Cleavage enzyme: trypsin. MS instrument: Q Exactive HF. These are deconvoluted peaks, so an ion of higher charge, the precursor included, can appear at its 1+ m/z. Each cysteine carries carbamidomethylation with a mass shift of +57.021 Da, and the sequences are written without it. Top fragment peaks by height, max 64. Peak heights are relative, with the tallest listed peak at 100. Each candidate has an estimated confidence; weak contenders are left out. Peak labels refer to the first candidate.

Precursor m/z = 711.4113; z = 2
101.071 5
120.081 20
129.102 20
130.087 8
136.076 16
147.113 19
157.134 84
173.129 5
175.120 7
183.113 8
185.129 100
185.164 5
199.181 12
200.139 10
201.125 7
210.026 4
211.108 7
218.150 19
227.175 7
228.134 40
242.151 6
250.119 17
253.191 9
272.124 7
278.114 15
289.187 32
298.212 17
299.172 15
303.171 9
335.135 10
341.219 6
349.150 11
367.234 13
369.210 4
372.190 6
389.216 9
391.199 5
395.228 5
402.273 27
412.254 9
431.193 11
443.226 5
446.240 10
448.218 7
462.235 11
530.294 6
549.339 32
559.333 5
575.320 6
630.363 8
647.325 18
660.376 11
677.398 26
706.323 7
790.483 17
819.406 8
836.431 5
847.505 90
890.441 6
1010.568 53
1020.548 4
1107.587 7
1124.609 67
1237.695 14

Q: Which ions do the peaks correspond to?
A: 101.071 -> immonium Q; 120.081 -> immonium F; 129.102 -> y_1-H2O; 130.087 -> y_1-NH3; 136.076 -> immonium Y; 147.113 -> y_1; 157.134 -> a_2; 185.129 -> b_2; 199.181 -> internal-LI-CO; 200.139 -> y_2-H2O; 201.125 -> y_2-NH3; 218.150 -> y_2; 227.175 -> internal-LI; 228.134 -> internal-IN; 242.151 -> internal-LQ; 250.119 -> internal-NY-CO; 278.114 -> internal-NY; 289.187 -> y_3; 298.212 -> b_3; 299.172 -> internal-GLQ; 335.135 -> internal-NYG; 341.219 -> internal-LIN; 389.216 -> internal-LQF; 391.199 -> internal-INY; 395.228 -> b_4-NH3; 402.273 -> y_4; 412.254 -> b_4; 446.240 -> internal-GLQF; 448.218 -> internal-INYG; 462.235 -> internal-YGLQ; 549.339 -> y_5; 575.320 -> b_5; 660.376 -> y_6-NH3; 677.398 -> y_6; 790.483 -> y_7; 847.505 -> y_8; 1010.568 -> y_9; 1020.548 -> b_9; 1107.587 -> y_10-NH3; 1124.609 -> y_10; 1237.695 -> y_11

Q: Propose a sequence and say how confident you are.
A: ALINYGLQFLAAK (confidence 0.99)

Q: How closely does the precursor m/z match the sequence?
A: Referenced to the computed m/z of 711.4112, the error is +0.1 ppm.